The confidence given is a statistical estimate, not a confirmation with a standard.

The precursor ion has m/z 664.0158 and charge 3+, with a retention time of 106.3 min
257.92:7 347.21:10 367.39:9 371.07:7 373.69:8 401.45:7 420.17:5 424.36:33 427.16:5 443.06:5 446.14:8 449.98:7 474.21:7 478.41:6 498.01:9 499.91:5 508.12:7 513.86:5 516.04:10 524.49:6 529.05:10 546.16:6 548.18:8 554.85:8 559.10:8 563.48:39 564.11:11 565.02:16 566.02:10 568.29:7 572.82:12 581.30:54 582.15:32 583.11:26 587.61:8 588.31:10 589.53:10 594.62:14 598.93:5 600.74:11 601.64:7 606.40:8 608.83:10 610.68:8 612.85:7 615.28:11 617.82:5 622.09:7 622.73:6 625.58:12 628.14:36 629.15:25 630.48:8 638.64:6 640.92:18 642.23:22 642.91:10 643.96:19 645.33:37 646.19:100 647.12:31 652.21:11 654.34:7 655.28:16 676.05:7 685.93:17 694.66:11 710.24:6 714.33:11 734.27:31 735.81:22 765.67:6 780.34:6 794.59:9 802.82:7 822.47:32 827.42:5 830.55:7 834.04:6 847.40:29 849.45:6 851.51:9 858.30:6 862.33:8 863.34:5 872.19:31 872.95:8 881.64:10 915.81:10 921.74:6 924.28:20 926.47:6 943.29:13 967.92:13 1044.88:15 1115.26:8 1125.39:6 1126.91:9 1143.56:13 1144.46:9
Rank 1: AAADLEC[+57.0215]VLTVIC[+57.0215]NLVTK
Assignment confidence: very strong, 99%
Other possibilities: none
Elemental formula: C85H148N22O28S2
Calculated monoisotopic mass: 1989.0275 Da
Mass error: -1.0 ppm
Intensity explained: 23%
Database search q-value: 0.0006
Explained peaks: y3 347.21, y7 2+ 424.36, y9 2+ 524.49, b11-H2O 2+ 563.48, y10 2+ 581.30, y11 2+ 630.48, y6 734.27, b15 2+ 822.47, y7 847.40, b16 2+ 872.19, b9 943.29, b11 1143.56, b11 isotope 1144.46

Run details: Proteolytic enzyme: trypsin. Fragmentation technique: CID. Fragments were measured at unit resolution, so match them within 0.5 m/z.